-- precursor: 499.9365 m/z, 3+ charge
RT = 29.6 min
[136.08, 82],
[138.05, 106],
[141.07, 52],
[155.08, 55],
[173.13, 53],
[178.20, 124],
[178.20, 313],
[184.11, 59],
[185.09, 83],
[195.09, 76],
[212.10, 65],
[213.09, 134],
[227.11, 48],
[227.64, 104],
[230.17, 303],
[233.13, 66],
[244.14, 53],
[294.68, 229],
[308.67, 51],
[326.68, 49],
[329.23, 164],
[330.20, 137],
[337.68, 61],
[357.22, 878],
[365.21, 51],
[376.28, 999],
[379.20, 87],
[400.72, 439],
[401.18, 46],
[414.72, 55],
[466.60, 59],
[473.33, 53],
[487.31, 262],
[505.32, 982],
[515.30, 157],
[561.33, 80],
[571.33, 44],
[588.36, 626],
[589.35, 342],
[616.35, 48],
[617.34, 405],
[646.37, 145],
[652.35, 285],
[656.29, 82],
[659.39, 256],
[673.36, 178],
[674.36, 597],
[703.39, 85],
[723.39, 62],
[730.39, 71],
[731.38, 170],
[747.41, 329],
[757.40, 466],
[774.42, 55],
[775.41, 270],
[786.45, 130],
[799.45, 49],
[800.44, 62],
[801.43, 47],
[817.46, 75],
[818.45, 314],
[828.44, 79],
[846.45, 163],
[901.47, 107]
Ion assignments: Imm-Y 136.08, b2-NH3 227.11, b4²⁺ 227.64, cleaved tag 230.17, b2 244.14, y3-CH4SO²⁺ 294.68, y3²⁺ 326.68, a3 329.23, b6²⁺ 337.68, b3 357.22, y1 376.28, b7-H2O²⁺ 379.20, b8-H2O²⁺ 414.72, y2-H2O 487.31, y2 505.32, y3-CH4SO 588.36, a5 589.35, b5 617.34, a6 646.37, y3 652.35, y4-CH4SO 659.39, b6 674.36, y4 723.39, a7 747.41, b7-H2O 757.40, b7 775.41, y6-CH4SO 817.46, a8 818.45, b8-H2O 828.44, b8 846.45
Top candidate: RSLPYGTAM[Oxidation]EK[TMT6plex]
Chance of being right: 0.99
Lower-ranked matches: none close
Modifications: oxidation on M9 and a TMT 6/10/11-plex tag on K11 | Elemental formula: C62[13C]4H109N16[15N]O20S | Monoisotopic mass: 1496.7860 Da | Mass error: +1.1 ppm | Intensity explained: 72% | Bond coverage: 9 of 10 | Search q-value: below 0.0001 | Taxon: Mus musculus | Precursor neutral mass: 1496.788 Da

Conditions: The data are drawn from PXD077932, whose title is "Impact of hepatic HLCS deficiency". Source organism: Mus musculus. The peptides come from proteins digested with trypsin. Fragmentation: HCD; instrument: Orbitrap Fusion Lumos.